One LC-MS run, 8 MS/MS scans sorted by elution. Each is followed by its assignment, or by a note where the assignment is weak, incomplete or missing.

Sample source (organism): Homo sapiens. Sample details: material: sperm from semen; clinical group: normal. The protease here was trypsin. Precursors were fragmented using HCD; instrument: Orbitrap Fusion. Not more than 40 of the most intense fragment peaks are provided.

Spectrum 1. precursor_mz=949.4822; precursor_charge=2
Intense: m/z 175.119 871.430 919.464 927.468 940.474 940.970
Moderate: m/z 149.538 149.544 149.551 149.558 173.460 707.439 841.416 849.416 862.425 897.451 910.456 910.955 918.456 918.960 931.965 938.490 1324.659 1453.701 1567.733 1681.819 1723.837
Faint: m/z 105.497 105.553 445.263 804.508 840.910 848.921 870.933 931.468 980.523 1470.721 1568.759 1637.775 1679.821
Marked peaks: 175.119 = y1+; 445.263 = y3+; 862.425 = b13++; 940.474 = precursor-H2O++; 940.970 = precursor-NH3++; 980.523 = b7+; 1324.659 = b10+; 1453.701 = b11+; 1567.733 = b12+; 1723.837 = b13+
Proposed peptides:
* [TMT6plex]-LQSIGTENTEENRR plus a sodium ion in place of a proton (+21.982 Da), site not determined (confidence 0.40)

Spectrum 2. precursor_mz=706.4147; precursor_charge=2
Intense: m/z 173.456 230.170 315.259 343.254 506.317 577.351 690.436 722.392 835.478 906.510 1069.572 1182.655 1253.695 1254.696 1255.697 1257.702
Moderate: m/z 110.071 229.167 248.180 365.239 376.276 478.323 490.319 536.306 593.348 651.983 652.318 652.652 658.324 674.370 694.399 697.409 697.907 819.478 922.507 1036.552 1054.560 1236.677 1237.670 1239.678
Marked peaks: 230.170 = intact tag; 315.259 = a1+; 343.254 = b1+; 376.276 = y1+; 478.323 = a2+; 490.319 = y2+; 506.317 = b2+; 577.351 = y3+; 593.348 = b3+; 690.436 = y4+; 694.399 = a4+; 697.409 = precursor-H2O++; 697.907 = precursor-NH3++; 722.392 = b4+; 819.478 = y5+; 835.478 = b5+; 906.510 = y6+; 922.507 = b6+; 1036.552 = b7+; 1069.572 = y7+
Proposed peptides:
* [TMT6plex]-LYSELSNK[TMT6plex] (confidence 0.99)

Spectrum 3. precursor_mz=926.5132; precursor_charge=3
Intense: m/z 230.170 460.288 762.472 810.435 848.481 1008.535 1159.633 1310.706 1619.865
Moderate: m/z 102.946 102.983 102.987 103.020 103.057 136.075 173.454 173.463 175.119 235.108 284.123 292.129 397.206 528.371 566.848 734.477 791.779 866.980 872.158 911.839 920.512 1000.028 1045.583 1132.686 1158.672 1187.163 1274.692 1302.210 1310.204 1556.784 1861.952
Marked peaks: 136.075 = imm(Y); 175.119 = y1+; 230.170 = intact tag; 235.108 = b2+; 284.123 = int. PGE; 292.129 = b3+; 397.206 = int. PGEL; 460.288 = y4+; 528.371 = int. GLK[TMT6plex]; 566.848 = y8++; 734.477 = a5+; 762.472 = b5+; 810.435 = y12++; 848.481 = y19+++; 866.980 = y13++; 872.158 = y20+++; 920.512 = precursor-H2O+++; 1000.028 = y16-NH3++; 1008.535 = y16++; 1045.583 = b8+; 1132.686 = y8+; 1158.672 = b9+; 1159.633 = b17++; 1187.163 = y17++; 1302.210 = b20++; 1619.865 = y12+
Proposed peptides:
* YAGLK[TMT6plex]PGELPTC[Carbamidomethyl]ESLK[TMT6plex]DTIAR (confidence 0.90)

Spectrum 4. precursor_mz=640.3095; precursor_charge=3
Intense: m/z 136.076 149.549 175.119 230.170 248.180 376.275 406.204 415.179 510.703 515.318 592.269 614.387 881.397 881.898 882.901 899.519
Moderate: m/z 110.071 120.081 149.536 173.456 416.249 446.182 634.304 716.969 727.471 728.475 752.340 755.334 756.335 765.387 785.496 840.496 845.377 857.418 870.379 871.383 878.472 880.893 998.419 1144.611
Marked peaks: 136.076 = imm(Y); 175.119 = y1+; 230.170 = intact tag; 406.204 = y4+; 416.249 = b1+; 510.703 = y9++; 515.318 = b2+; 592.269 = y6+; 614.387 = b3+; 634.304 = precursor-H2O+++; 727.471 = b4+; 752.340 = y14++; 755.334 = y7+; 899.519 = b6+
Proposed peptides:
* [TMT6plex]-WVVIGDENYGEGSSR with a sodium ion in place of a proton (+21.982 Da) (unlocalised) (confidence 0.90)

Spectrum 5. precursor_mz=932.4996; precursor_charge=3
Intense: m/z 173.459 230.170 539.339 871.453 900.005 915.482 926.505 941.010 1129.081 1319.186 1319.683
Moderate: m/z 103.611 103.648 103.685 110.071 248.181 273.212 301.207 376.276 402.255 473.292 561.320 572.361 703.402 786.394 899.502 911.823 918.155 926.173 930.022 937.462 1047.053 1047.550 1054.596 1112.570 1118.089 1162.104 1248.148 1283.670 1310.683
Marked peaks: 230.170 = intact tag; 273.212 = a1+; 301.207 = b1+; 376.276 = y1+; 402.255 = b2+; 473.292 = b3+; 539.339 = y2+; 572.361 = b4+; 703.402 = b5+; 871.453 = b12++; 915.482 = b7+; 926.505 = precursor-H2O+++; 941.010 = y12++; 1047.053 = y14++; 1047.550 = y14++ isotope; 1054.596 = y7+; 1112.570 = y15++; 1129.081 = b17++; 1162.104 = y16++; 1248.148 = y18++
Proposed peptides:
* [TMT6plex]-ATAVMPDGQFK[TMT6plex]DISLSDYK[TMT6plex] and a sodium ion in place of a proton (+21.982 Da), position not fixed by the fragments (confidence 0.90)

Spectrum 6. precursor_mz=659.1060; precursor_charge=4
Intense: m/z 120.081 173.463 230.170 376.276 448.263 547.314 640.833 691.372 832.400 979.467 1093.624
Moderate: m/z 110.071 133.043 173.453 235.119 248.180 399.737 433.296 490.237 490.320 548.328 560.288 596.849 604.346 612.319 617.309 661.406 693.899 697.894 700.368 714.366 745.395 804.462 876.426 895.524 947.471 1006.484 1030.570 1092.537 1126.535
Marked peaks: 110.071 = imm(H); 120.081 = imm(F); 230.170 = intact tag; 235.119 = int. PH; 376.276 = y1+; 399.737 = y5++; 433.296 = y2+; 448.263 = y6++; 547.314 = y8++; 548.328 = y3+; 560.288 = b3+; 596.849 = y9++; 617.309 = b4+; 661.406 = y4+; 697.894 = y11++; 832.400 = b6+; 895.524 = y6+; 979.467 = b7+; 1092.537 = b18-NH3++; 1093.624 = y8+; 1126.535 = b8+
Proposed peptides:
* [TMT6plex]-NTN[Deamidated]GSQFFITTVPTPHLDGK[TMT6plex] (confidence 0.75)
* [TMT6plex]-N[Deamidated]TNGSQFFITTVPTPHLDGK[TMT6plex] (confidence 0.20)
Positional isomers that this scan does not fully resolve.

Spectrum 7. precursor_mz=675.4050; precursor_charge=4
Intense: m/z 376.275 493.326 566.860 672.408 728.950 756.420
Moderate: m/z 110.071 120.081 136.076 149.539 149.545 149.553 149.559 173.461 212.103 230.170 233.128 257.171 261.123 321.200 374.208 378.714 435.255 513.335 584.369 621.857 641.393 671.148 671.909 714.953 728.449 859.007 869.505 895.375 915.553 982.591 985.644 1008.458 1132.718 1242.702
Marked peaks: 110.071 = imm(H); 120.081 = imm(F); 136.076 = imm(Y); 212.103 = int. PN; 230.170 = intact tag; 233.128 = int. PY-CO; 257.171 = y2++; 261.123 = int. PY; 321.200 = y4++; 374.208 = int. LPY; 376.275 = y1+; 378.714 = y5++; 435.255 = y6++; 493.326 = b5++; 513.335 = y2+; 566.860 = b6++; 584.369 = y3+; 621.857 = y9++; 641.393 = y4+; 671.148 = precursor-NH3++++; 672.408 = b8++; 728.950 = b9++; 756.420 = y5+; 859.007 = b11++; 869.505 = y6+; 915.553 = b12++; 982.591 = y7+; 985.644 = b5+; 1132.718 = b6+; 1242.702 = y9+
Proposed peptides:
* [TMT6plex]-K[TMT6plex]LGLDFPNLPYLIDGAHK[TMT6plex] (confidence 0.99)

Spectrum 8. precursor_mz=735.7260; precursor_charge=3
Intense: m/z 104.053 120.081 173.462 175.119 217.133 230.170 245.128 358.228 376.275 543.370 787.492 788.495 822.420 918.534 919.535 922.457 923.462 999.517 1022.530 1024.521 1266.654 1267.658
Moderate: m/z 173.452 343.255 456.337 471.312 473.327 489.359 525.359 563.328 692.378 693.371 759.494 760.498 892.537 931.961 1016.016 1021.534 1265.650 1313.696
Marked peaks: nothing assigned
Proposed peptides: not identified